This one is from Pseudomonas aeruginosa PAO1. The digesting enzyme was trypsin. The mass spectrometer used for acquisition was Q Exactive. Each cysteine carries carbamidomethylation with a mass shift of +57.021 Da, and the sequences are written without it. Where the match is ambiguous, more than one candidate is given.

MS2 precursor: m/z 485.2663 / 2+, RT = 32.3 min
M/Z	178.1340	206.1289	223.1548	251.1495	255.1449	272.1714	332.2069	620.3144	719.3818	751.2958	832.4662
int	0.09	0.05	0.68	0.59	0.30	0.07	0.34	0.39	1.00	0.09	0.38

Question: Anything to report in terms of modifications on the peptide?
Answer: No, there is none to report.

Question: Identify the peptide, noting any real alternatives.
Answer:
1. HLVYGQPR (very strong)

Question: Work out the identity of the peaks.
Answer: 272.1714 [y2+], 620.3144 [y5+], 719.3818 [y6+], 832.4662 [y7+], 251.1495 [b2+], 255.1449 [y2-NH3+], 332.2069 [b3-H2O+], 223.1548 [a2+]

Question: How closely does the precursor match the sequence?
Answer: Error -1.2 ppm vs. calculated m/z 485.2669.